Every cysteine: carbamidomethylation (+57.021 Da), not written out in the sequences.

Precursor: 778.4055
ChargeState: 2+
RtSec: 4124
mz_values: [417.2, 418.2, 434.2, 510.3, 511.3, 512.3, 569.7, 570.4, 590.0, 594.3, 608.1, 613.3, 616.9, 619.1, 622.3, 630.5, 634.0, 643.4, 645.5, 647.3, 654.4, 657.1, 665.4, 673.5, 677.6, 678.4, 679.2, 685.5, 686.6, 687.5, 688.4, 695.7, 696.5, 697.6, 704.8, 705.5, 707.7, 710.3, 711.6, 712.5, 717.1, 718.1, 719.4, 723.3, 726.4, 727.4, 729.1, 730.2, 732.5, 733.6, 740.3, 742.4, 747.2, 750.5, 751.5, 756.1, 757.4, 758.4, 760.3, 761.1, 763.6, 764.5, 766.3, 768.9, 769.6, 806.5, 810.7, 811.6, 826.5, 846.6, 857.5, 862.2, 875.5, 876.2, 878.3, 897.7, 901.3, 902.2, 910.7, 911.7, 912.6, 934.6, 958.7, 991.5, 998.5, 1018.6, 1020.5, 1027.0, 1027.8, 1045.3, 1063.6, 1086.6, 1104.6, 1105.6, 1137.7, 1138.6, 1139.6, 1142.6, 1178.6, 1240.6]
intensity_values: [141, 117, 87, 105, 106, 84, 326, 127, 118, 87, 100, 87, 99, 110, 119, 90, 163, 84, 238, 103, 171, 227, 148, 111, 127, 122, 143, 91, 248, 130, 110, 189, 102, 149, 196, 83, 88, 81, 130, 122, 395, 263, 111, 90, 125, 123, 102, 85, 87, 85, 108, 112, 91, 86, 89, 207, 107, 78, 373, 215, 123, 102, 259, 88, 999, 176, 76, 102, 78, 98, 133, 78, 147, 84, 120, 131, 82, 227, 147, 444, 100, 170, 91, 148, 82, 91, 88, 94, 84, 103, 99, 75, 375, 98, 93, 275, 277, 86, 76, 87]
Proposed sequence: FTEDEKKLIQGTF
P(correct): 99%
Mods: none
Molecular formula: C71H110N16O23
Calculated mass: 1554.7930 Da
Error: +2.2 ppm
Backbone bonds with an ion: 6 of 12
Precursor neutral mass: 1554.796 Da
Order not shown by the fragments: F1-E3, K7-L8, Q10-F13
Interpreted peaks: y7 806.5; y8 934.6; y9 1063.6; y10 1178.6; b5 622.3; b8 991.5; b9 1104.6; b9-H2O 1086.6; a5 594.3; prec-H2O²⁺ 769.6; b9 M+1 1105.6

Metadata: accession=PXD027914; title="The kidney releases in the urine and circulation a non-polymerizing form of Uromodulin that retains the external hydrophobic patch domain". Origin (species): Homo sapiens. The proteins had been digested by chymotrypsin. For these spectra the fragmentation method was CID. Fragment masses are of low resolution, good to about 0.5 m/z.